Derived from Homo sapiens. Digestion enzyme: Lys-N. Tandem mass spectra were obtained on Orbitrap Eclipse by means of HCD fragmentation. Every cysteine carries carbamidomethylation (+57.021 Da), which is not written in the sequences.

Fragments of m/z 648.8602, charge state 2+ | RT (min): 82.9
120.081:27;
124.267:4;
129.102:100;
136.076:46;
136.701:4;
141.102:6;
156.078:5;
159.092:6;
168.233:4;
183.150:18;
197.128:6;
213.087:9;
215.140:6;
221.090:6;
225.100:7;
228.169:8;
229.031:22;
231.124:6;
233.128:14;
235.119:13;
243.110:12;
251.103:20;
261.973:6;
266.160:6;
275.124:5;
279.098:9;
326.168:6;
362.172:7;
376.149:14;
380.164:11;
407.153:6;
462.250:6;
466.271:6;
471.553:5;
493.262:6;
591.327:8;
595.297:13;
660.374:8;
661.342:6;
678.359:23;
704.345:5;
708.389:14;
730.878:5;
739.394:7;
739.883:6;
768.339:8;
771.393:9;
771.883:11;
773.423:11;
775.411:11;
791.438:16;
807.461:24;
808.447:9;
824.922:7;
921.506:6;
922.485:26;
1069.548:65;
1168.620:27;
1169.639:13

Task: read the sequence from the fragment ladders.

Precursor neutral mass is 1295.706 Da (m/z 648.8602, charge state 2+).

y series (read from the C-terminus; start 19.018, water plus a proton):
y ion 595.297: +576.279 = a stretch of undetermined residues
y ion 708.389: +113.092 = L/I
y ion 807.461: +99.072 = V
y ion 922.485: +115.024 = D
y ion 1069.548: +147.063 = F
y ion 1168.620: +99.072 = V
Subtracting the last y ion from MH+: 128.09 = K

Together the steps give KVFDVL{576.279}, with each open stretch written as its mass. Read L as L or I.

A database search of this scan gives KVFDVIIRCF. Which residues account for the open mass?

Gap 576.279 -> IRC[Carbamidomethyl]F (576.284)
Calculated mass 1295.706 Da; observed 1295.706 Da.

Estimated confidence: confident, 99%
Assignments: [(595.30, "y4"), (708.39, "y5"), (807.46, "y6"), (922.49, "y7"), (1069.55, "y8"), (1168.62, "y9"), (228.17, "b2"), (362.17, "internal VFD"), (120.08, "immonium F")]